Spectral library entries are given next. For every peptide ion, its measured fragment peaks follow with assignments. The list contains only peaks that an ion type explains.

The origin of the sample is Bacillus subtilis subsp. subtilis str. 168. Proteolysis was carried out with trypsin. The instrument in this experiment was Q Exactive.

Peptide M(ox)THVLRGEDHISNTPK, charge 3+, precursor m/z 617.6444
110.072  368 "immonium H"; 129.103  999 "y1-H2O"; 130.087  197 "y1-NH3"; 147.113  405 "y1"; 221.095  84 "a2";
226.156  182 "y2-H2O"; 244.166  745 "y2"; 249.090  56 "b2"; 398.719  65 "y7^2"; 406.210  71 "b7^2";
546.289  185 "y5"; 596.773  183 "b10^2"; 659.368  113 "y6"; 683.865  123 "y12^2"; 733.393  172 "y13^2";
744.854  56 "b13-H2O^2"; 796.422  115 "y7"; 1055.493  347 "b9"; 1584.809  129 "y14-H2O"; 1589.747  80 "b14-H2O";
1602.838  888 "y14"; 1685.869  75 "y15-H2O"; 1850.922  552 "prec"
Confidence in the match: 99%